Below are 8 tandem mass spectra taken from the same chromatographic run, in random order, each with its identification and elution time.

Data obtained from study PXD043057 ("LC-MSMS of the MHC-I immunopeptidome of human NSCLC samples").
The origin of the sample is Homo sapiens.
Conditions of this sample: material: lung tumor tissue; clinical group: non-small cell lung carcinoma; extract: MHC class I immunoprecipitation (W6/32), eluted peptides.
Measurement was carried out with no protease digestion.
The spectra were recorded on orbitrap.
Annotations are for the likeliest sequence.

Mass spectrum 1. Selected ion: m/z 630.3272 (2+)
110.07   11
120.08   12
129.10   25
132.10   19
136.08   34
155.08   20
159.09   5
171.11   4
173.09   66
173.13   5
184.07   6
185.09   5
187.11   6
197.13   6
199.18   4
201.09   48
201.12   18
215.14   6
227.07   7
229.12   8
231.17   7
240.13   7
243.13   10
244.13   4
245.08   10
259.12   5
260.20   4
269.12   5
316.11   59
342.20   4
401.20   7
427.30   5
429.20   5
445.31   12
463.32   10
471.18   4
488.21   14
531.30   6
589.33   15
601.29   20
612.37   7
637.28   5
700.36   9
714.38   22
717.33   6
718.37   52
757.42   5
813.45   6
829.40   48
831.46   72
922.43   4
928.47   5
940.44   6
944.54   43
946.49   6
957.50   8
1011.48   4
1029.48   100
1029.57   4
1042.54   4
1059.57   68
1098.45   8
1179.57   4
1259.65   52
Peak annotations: 132.10 -> y1 +L | 231.17 -> y2 +V | 589.33 -> y5 +RSD | 718.37 -> y6 +E | 831.46 -> y7 +L | 944.54 -> y8 +L | 1059.57 -> y9 +D | 201.09 -> b2 +AE | 316.11 -> b3 +D | 429.20 -> b4 +L | 1029.48 -> b9 | 700.36 -> y6-H2O | 813.45 -> y7-H2O | 1042.54 -> y9-NH3 | 1011.48 -> b9-H2O | 173.09 -> a2 | 401.20 -> a4 | 1259.65 -> p | 201.12 -> int DL-CO | 215.14 -> int LE-CO | 227.07 -> int ED-H2O | 229.12 -> int DL | 243.13 -> int LE | 245.08 -> int ED | 342.20 -> int DLL | 488.21 -> int ERSD
Hits:
* AEDLLERSDVL	very high, 99%
RT: 57.8 min

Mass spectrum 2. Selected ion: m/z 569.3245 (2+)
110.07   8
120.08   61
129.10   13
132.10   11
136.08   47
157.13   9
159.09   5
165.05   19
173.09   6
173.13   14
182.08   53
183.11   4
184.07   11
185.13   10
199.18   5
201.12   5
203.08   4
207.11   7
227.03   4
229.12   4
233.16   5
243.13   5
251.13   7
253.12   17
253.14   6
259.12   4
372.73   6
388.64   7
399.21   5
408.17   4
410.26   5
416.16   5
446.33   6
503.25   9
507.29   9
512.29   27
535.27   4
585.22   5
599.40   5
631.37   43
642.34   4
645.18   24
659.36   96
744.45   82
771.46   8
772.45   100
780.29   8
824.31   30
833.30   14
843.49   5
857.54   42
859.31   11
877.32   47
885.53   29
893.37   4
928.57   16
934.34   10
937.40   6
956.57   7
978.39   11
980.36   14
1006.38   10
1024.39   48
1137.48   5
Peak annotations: 182.08 -> y1 +Y | 253.12 -> y2 +A | 399.21 -> b3 +QRN | 512.29 -> b4 +L | 659.36 -> b5 +F | 772.45 -> b6 +I | 885.53 -> b7 +L | 956.57 -> b8 +A | 642.34 -> b5-NH3 | 631.37 -> a5 | 744.45 -> a6 | 857.54 -> a7 | 928.57 -> a8 | 157.13 -> int LA-CO | 185.13 -> int LA | 120.08 -> immonium F | 136.08 -> immonium Y
Hits:
* QRNLFILAY	very high, 99%
RT: 72.6 min

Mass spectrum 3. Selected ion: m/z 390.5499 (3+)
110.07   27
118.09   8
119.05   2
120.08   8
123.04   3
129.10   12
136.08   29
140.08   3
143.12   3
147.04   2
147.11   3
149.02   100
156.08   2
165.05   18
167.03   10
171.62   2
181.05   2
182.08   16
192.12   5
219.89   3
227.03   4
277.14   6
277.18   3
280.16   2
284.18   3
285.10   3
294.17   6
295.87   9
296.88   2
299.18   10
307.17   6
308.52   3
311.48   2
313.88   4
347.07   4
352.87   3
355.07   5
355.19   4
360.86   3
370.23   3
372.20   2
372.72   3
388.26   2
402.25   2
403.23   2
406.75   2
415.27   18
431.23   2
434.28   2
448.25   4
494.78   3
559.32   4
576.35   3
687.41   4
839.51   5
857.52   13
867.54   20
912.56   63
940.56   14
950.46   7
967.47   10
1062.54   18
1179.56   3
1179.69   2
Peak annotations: 182.08 -> y1 +Y | 294.17 -> b2 +HR | 431.23 -> b3 +H | 559.32 -> b4 +K | 280.16 -> b4++ | 687.41 -> b5 +K | 372.72 -> b6++ +G | 857.52 -> b7 +L | 494.78 -> b8++ +M | 277.14 -> b2-NH3 | 839.51 -> b7-H2O | 403.23 -> a3 | 110.07 -> immonium H | 136.08 -> immonium Y
Hits:
* HRHKKGLMY	very high, 99%
RT: 19.1 min

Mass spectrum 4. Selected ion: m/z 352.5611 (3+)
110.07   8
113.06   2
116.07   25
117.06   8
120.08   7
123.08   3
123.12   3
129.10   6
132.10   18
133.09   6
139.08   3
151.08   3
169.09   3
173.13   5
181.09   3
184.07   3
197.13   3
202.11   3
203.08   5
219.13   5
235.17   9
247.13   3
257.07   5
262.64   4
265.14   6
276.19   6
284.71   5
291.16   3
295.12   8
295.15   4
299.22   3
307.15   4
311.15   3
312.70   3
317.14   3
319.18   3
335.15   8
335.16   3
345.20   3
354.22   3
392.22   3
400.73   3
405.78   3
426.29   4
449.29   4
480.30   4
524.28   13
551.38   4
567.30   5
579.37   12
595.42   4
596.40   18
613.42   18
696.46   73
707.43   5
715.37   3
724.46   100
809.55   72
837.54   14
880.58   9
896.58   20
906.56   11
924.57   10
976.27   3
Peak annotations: 132.10 -> y1 +L | 219.13 -> y2 +S | 426.29 -> b3 +LRR | 596.40 -> b5 +AV | 724.46 -> b6 +Q | 837.54 -> b7 +L | 924.57 -> b8 +S | 480.30 -> b4-NH3 | 579.37 -> b5-NH3 | 707.43 -> b6-NH3 | 354.22 -> b6-NH3++ | 906.56 -> b8-H2O | 696.46 -> a6 | 809.55 -> a7 | 896.58 -> a8
Hits:
* LRRAVQLSL	very high, 99%
RT: 46.2 min

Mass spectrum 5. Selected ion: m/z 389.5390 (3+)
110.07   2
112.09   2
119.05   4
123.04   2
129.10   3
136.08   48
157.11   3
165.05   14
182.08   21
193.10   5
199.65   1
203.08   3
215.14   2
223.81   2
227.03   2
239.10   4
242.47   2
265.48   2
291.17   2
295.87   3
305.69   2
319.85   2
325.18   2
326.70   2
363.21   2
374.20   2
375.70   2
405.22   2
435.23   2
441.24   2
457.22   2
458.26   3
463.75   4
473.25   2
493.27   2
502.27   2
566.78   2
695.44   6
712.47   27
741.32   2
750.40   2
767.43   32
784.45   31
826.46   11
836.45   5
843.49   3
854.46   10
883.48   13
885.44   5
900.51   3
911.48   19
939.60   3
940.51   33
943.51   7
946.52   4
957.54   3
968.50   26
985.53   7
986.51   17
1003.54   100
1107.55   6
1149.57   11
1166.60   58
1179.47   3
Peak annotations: 182.08 -> y1 +Y | 239.10 -> y2 +G | 741.32 -> y7 | 157.11 -> b2++ +RR | 784.45 -> b6 | 985.53 -> b9 +SGG | 493.27 -> b9++ | 326.70 -> b5-NH3++ | 767.43 -> b6-NH3 | 854.46 -> b7-NH3 | 911.48 -> b8-NH3 | 968.50 -> b9-NH3 | 957.54 -> a9 | 1166.60 -> p | 112.09 -> immonium R-NH3 | 136.08 -> immonium Y
Hits:
* RRLSRDSGGY	very high, 99%
RT: 14.8 min

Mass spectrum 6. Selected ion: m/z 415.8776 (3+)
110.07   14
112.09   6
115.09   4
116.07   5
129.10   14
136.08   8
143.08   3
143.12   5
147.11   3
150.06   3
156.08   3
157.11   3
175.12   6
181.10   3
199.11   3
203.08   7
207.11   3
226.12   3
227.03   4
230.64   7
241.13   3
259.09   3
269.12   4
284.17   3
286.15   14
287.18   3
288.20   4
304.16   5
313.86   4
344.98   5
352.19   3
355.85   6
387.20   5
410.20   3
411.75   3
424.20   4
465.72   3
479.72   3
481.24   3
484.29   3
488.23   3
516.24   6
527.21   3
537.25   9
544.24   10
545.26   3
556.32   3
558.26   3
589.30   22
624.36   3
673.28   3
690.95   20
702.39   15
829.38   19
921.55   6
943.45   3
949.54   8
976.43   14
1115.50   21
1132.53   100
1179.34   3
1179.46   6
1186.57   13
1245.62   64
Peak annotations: 288.20 -> y2 +RL | 287.18 -> y4++ +RE | 702.39 -> y5 +E | 545.26 -> y8++ +EEE | 286.15 -> b2 +RE | 544.24 -> b4 +EE | 673.28 -> b5 +E | 829.38 -> b6 +R | 479.72 -> b7++ +E | 556.32 -> y4-NH3 | 943.45 -> y7-NH3 | 269.12 -> b2-NH3 | 527.21 -> b4-NH3 | 387.20 -> a3 | 516.24 -> a4 | 410.20 -> p-NH3+++ | 1245.62 -> p | 112.09 -> immonium R-NH3
Hits:
* REEEERERL	very high, 99%
RT: 17.7 min

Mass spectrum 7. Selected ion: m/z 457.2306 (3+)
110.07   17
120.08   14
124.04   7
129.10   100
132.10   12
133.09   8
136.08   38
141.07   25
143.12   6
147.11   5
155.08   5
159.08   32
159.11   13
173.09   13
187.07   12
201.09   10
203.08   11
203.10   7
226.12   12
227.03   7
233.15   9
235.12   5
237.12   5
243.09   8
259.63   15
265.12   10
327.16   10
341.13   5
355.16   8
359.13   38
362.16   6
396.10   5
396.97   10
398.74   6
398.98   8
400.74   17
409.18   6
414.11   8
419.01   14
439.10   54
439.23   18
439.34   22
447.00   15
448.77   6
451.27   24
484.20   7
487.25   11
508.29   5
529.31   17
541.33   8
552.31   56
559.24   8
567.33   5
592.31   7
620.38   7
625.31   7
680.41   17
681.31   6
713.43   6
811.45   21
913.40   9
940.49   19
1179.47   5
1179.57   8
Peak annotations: 132.10 -> y1 +L | 451.27 -> y3 +YR | 552.31 -> y4 +T | 680.41 -> y5 +K | 811.45 -> y6 +M | 940.49 -> y7 +E | 592.31 -> y9++ +DK | 187.07 -> b2 +GE | 559.24 -> b5 +DKE | 159.08 -> a2 | 136.08 -> immonium Y
Hits:
* GEDKEMKTYRL	very high, 99%
RT: 32.7 min

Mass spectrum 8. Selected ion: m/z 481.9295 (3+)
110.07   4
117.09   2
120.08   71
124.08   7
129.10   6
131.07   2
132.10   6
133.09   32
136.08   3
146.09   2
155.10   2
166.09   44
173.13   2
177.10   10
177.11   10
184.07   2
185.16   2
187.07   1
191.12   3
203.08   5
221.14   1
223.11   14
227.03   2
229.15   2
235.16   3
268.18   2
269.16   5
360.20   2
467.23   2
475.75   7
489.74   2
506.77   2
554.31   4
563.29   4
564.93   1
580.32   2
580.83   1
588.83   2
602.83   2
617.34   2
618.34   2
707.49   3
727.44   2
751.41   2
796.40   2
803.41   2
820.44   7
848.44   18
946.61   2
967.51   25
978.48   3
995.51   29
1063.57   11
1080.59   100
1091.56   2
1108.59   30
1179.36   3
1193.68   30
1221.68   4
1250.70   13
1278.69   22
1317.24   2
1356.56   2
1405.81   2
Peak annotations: 166.09 -> y1 +F | 223.11 -> y2 +G | 563.29 -> b4 | 360.20 -> b5++ +R | 848.44 -> b6 +E | 995.51 -> b7 +F | 1108.59 -> b8 +L | 1221.68 -> b9 +L | 1278.69 -> b10 +G | 268.18 -> b2-NH3 | 978.48 -> b7-NH3 | 489.74 -> b7-NH3++ | 1091.56 -> b8-NH3 | 602.83 -> b9-NH3++ | 820.44 -> a6 | 967.51 -> a7 | 1080.59 -> a8 | 1193.68 -> a9 | 1250.70 -> a10 | 120.08 -> immonium F | 136.08 -> immonium Y
Hits:
* KRYDREFLLGF	very high, 99%
RT: 66.6 min